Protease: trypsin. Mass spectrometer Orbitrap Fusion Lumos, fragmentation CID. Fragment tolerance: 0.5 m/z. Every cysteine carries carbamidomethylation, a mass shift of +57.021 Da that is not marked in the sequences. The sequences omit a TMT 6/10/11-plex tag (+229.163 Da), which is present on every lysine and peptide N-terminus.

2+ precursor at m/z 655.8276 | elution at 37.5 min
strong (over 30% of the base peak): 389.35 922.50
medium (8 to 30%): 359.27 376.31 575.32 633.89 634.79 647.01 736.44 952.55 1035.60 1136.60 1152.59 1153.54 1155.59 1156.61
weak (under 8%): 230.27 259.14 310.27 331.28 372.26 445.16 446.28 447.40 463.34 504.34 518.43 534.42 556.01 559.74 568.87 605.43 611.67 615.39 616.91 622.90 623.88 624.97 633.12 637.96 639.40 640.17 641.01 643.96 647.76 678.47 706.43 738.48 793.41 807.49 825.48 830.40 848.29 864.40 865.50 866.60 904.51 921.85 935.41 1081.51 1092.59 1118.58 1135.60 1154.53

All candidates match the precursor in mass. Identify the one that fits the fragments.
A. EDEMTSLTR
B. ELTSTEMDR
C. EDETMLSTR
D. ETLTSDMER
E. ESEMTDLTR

E fits best. Matched ions (b and y): 6 for A, 4 for B, 4 for C, 4 for D and 14 for E.

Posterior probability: 99%
Ions assigned: 922.50: b6, 389.35: y3, 647.01: p-H2O++, 952.55: y8, 575.32: b3, 736.44: y6, 1035.60: b7, 1136.60: b8, 359.27: b1, 706.43: b4, 935.41: y8-NH3, 807.49: b5, 331.28: a1, 904.51: b6-H2O, 446.28: b2, 605.43: y5, 1118.58: b8-H2O, 259.14: y2-NH3, 504.34: y4, 372.26: y3-NH3